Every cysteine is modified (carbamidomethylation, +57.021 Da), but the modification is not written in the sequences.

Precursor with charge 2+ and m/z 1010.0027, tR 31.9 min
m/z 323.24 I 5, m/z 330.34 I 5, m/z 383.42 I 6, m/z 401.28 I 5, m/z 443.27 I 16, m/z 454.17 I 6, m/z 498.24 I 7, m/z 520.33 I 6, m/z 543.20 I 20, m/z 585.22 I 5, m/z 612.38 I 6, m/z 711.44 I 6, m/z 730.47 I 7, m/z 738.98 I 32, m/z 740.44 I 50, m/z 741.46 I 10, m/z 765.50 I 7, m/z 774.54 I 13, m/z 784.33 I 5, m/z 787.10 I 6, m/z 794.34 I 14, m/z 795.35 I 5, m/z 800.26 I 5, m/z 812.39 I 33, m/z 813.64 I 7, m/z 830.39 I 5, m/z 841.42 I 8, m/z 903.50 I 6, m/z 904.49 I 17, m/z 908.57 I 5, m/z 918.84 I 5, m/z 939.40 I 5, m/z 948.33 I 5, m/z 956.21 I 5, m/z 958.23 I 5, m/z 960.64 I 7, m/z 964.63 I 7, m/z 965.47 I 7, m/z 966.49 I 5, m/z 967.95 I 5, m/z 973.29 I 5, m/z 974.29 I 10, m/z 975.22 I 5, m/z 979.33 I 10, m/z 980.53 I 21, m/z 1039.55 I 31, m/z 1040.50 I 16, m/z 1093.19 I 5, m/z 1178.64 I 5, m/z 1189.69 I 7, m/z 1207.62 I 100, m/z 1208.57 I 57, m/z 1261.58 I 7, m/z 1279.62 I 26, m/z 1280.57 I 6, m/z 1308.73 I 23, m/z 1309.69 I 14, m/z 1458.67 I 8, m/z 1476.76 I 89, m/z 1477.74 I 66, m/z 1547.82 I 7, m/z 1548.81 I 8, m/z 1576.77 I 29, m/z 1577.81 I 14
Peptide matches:
1) AAEEAAPATPAPTTPAEPAKQ	99%
Calculated monoisotopic mass: 2017.9956 Da | Precursor mass error: -2.4 ppm | Protein match: Lipoprotein (PP_5661, A0A140FWL3) | Position in protein: 70-90 | Taxon: Pseudomonas putida | Residues whose order the peaks leave open: A1-E4, P7-A8, P10-A11, P12-T13, P15-E17, P18-Q21
Identified fragments:
401.28  b4
443.27  y4
454.17  b5-H2O
520.33  y10++
543.20  b6
612.38  a7
711.44  b8
738.98  y15++
740.44  y7
741.46  y7 isotope
774.54  y16++
784.33  a9
794.34  b9-H2O
812.39  b9
841.42  y8
980.53  b11
1039.55  y10
1040.50  y10 isotope
1178.64  b13
1189.69  y12-H2O
1207.62  y12
1208.57  y12 isotope
1261.58  b14-H2O
1279.62  b14
1280.57  b14 isotope
1308.73  y13
1309.69  y13 isotope
1458.67  y15-H2O
1476.76  y15
1477.74  y15 isotope
1547.82  y16
1548.81  a17
1576.77  b17
1577.81  b17 isotope

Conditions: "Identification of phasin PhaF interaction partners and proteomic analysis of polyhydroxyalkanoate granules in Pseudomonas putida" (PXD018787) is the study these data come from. Biological source: Pseudomonas putida KT2440. Experimental condition: strain: KT2440; material: PHA granules; medium: M63 nitrogen-limited minimal medium with 15 mM sodium octanoate; time: 24 hours; extract: sucrose gradient granule isolation. The digest was prepared with trypsin. Acquisition details: instrument LTQ Orbitrap Velos, fragmentation CID. Low-resolution MS/MS; allow 0.5 m/z on fragment masses.